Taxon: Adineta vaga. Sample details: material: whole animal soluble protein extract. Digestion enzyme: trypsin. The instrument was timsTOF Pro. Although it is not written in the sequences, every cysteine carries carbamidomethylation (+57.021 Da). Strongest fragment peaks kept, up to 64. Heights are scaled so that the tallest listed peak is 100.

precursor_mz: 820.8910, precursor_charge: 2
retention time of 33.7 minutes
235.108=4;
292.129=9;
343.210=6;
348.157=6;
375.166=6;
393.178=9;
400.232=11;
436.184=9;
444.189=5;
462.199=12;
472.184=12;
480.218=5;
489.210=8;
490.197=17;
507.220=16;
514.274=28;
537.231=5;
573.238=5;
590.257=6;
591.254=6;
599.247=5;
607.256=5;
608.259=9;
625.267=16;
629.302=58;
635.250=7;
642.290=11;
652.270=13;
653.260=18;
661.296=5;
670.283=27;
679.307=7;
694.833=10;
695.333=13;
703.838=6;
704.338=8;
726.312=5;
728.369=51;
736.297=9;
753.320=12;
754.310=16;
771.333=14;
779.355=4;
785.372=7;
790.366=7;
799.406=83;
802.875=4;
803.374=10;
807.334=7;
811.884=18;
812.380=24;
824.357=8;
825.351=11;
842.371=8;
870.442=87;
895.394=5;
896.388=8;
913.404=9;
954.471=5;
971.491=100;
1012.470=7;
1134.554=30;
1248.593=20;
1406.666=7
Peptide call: AYGSNYTAALDNGPAR (confidence 0.90)
Modified residues: none
Elemental formula: C70H105N21O25
Precursor error: +5.1 ppm
Explained intensity: 22%
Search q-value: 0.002
Observed mass: 1639.767 Da
Peak assignments: 629.302 y6+, 514.274 y5+, 812.380 p-NH3++, 811.884 p-H2O++, 695.333 y14-H2O++ M+1, 400.232 y4+, 694.833 y14-H2O++, 292.129 b3+, 704.338 y14++ M+1, 1406.666 y14+, 1012.470 b10+, 785.372 y15++, 703.838 y14++, 343.210 y3+, 235.108 b2+